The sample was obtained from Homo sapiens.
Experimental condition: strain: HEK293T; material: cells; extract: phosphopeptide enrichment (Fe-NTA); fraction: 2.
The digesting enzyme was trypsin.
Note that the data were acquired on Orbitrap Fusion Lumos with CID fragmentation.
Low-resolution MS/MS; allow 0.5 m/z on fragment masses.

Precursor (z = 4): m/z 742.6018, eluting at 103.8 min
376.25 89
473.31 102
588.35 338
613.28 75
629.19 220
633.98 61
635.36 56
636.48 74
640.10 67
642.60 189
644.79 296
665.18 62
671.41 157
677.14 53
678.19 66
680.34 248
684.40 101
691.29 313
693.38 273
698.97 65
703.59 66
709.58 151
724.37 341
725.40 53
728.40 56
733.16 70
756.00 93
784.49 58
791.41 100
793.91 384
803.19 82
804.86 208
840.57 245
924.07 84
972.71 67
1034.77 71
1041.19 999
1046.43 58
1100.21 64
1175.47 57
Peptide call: [+229.1629]-DEDDVDQELANIDPTWIES[+79.9663]PK[+229.1629]
Probability: 98%
Modified residues: a TMT 6/10/11-plex tag on the N-terminus, phosphorylation on S19 and a TMT 6/10/11-plex tag on K21 | Theoretical neutral mass: 2966.3840 Da | Precursor error: -2.0 ppm | Intensity explained: 53% | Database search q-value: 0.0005 | Source protein: SRSF protein kinase 2 (SRPK2, P78362) | Species: Homo sapiens | Neutral mass: 2966.378 Da
Peak annotations: 793.91 (b12(2+)) | 588.35 (b8(2+)) | 691.29 (y9(2+)) | 644.79 (b9(2+)) | 680.34 (b10(2+)) | 840.57 (y12(2+)) | 804.86 (y11(2+)) | 642.60 (y9-H3PO4(2+)) | 671.41 (y4-H3PO4 or b10-H2O(2+)) | 473.31 (y2) | 791.41 (y12-H3PO4(2+)) | 756.00 (y11-H3PO4(2+)) | 376.25 (y1) | 803.19 (b5) | 698.97 (y10-H3PO4(2+)) | 1100.21 (b17(2+)) | 633.98 (y8(2+)) | 1046.43 (b7) | 784.49 (y5-H3PO4) | 1175.47 (b8) | 728.40 (b11-H2O(2+))